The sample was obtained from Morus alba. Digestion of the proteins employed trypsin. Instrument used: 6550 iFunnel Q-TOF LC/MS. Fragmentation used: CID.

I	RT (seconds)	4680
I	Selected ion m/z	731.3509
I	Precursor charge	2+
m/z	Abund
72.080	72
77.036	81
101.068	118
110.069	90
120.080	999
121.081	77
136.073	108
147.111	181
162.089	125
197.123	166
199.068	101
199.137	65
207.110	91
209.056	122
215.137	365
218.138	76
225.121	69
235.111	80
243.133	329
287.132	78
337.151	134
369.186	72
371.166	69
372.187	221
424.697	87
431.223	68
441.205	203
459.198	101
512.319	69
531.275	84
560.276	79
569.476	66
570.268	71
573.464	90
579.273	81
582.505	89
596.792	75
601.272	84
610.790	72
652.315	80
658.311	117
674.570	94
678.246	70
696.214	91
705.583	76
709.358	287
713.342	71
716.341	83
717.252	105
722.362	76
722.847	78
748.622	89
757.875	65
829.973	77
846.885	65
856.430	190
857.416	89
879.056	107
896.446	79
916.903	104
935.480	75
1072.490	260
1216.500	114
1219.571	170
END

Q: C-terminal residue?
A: Residue: lysine (K).

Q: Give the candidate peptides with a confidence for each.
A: ELFSEFGTITSCK, probability 99%

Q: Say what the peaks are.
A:
120.080 immonium F
121.081 immonium F M+1
147.111 y1
215.137 a2
225.121 b2-H2O
243.133 b2
337.151 y3
372.187 b3-H2O
601.272 y11-H2O^2
658.311 y12-NH3^2
709.358 y7
722.847 prec-NH3^2
856.430 y8
1072.490 y10
1219.571 y11

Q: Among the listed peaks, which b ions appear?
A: b2.